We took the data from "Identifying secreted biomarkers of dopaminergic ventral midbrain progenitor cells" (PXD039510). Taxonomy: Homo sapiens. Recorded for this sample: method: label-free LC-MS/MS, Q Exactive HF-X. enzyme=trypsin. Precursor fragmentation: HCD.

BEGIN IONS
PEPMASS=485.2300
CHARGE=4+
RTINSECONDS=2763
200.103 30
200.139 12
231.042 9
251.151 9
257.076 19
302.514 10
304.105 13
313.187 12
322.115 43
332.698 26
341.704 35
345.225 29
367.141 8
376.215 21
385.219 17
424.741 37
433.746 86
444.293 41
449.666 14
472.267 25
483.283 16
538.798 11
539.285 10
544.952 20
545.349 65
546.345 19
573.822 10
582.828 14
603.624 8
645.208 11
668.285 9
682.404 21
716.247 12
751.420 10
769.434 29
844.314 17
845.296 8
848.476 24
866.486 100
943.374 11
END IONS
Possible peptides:
- DC[Glutathione]HLAQVPSHTVVAR (85%)
- anything else (15%)
PTMs: glutathionylation on C2; Precursor error: +1.3 ppm; Intensity explained: 66%; Cleavages seen: 9 of 14; Protein: Serotransferrin (TF, P02787); Position in protein: 259-273; Order not shown by the fragments: D1-C2, H3-L4, H10-T11, V13-R15
Ion assignments:
200.10,int(AQ)
251.15,int(HL)
313.19,int(LAQ)
332.70,y6-18^2
341.70,y6^2
345.23,y3
376.22,y7-18^2
385.22,y7^2
424.74,y8-18^2
433.75,y8^2
444.29,y4
472.27,y13^3
483.28,y9^2
538.80,y10-17^2
573.82,y11-18^2
582.83,y11^2
682.40,y6
751.42,y7-18
769.43,y7
845.30,b5
848.48,y8-18
866.49,y8